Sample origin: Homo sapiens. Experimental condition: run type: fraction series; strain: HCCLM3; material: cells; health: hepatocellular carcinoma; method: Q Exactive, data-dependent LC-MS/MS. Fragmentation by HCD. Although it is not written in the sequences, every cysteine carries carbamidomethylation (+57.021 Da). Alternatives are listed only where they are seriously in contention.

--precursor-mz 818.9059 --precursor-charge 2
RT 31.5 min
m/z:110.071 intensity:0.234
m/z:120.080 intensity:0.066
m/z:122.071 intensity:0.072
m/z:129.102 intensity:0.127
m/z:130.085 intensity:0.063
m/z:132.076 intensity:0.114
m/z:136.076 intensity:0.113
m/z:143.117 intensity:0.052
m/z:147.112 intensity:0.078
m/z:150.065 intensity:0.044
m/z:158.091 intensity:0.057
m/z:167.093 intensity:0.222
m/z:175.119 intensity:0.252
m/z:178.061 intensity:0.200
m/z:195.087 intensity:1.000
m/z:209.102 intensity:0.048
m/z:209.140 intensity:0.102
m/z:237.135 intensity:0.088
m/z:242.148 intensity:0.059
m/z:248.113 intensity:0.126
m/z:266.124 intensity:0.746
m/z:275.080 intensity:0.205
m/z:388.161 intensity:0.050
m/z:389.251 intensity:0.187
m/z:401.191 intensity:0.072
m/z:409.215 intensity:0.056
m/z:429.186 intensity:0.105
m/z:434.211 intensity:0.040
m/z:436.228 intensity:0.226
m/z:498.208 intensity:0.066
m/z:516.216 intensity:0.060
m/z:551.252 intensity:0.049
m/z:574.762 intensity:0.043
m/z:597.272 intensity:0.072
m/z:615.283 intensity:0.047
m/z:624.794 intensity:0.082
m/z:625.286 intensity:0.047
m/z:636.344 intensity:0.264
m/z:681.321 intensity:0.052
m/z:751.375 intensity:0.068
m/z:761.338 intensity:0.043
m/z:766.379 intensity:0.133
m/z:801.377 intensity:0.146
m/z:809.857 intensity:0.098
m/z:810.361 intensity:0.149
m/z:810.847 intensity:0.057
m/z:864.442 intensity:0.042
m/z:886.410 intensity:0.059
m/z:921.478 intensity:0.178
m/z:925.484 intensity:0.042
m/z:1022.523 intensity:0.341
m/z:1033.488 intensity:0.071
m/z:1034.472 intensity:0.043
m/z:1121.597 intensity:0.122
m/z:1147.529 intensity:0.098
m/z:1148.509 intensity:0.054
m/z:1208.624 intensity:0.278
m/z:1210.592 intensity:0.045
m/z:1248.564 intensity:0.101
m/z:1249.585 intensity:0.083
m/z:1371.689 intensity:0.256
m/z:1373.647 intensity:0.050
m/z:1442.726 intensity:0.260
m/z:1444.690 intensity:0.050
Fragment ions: 110.071 [imm(H)] | 120.080 [imm(F)] | 136.076 [imm(Y)] | 158.091 [y1-17] | 167.093 [a2] | 175.119 [y1] | 195.087 [b2] | 209.102 [int(HA)] | 248.113 [b3-18] | 266.124 [b3] | 401.191 [a4] | 409.215 [y3] | 429.186 [b4] | 498.208 [b5-18] | 516.216 [b5] | 597.272 [b6-18] | 615.283 [b6] | 636.344 [y5] | 751.375 [y6] | 921.478 [y8] | 1022.523 [y9] | 1121.597 [y10] | 1208.624 [y11] | 1210.592 [b12-18] | 1371.689 [y12] | 1442.726 [y13] | 1444.690 [b14-18]
Peptide: GHAYSVTGIDQVSFR - 0.99
PTMs: none
Share of listed intensity explained: 62%
Backbone bonds with an ion: 10 of 14
Protein match: Calpain-9 (CAPN9, O14815)
Position in protein: 253-267
Protein's organism: Homo sapiens
Order not fixed by the main ion series: G1-H2, G8-I9, Q11-V12, S13-F14